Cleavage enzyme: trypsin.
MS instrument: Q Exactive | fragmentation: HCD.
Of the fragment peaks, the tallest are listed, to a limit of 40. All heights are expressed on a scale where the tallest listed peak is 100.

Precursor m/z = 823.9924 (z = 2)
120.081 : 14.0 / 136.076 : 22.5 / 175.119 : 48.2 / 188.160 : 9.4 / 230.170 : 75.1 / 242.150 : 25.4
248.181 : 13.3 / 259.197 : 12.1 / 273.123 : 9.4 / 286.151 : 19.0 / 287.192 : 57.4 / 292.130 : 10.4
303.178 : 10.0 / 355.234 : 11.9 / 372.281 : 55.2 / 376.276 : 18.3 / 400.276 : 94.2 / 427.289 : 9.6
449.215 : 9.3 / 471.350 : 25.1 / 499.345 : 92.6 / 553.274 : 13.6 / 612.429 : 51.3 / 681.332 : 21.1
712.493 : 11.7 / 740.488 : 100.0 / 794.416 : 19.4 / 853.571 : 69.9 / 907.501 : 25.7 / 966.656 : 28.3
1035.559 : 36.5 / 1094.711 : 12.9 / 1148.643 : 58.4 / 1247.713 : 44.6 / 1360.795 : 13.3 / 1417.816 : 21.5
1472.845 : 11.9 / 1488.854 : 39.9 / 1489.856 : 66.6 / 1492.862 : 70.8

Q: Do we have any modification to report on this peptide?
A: Yes, this peptide carries a TMT 6/10/11-plex tag on the N-terminus.

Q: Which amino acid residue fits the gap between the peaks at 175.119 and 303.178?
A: Gap 128.059: glutamine (Q), residue mass 128.059.

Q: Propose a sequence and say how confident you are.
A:
  (tmt)-GLVLQLIQSYQR [confident, 99%]

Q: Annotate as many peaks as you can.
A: 136.08 [Y immonium]; 175.12 [y1]; 230.17 [tag ion]; 242.15 [int(LQ)]; 259.20 [a1]; 286.15 [y2-NH3]; 287.19 [b1]; 292.13 [int(YQ)]; 303.18 [y2]; 355.23 [int(LQL)]; 372.28 [a2]; 400.28 [b2]; 449.22 [y3-NH3]; 471.35 [a3]; 499.35 [b3]; 553.27 [y4]; 612.43 [b4]; 681.33 [y5]; 712.49 [a5]; 740.49 [b5]; 794.42 [y6]; 853.57 [b6]; 907.50 [y7]; 966.66 [b7]; 1035.56 [y8]; 1094.71 [b8]; 1148.64 [y9]; 1247.71 [y10]; 1360.80 [y11]

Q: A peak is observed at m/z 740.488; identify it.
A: At m/z 740.488: b5, corresponding to the first 5 residues (GLVLQ), charge 1+.

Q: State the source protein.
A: Sentrin-specific protease 3 (SENP3, Q9H4L4), residues 358 to 369.

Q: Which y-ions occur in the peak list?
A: y1, y2, y4, y5, y6, y7, y8, y9, y10 and y11.

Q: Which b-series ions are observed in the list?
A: b1, b2, b3, b4, b5, b6, b7 and b8.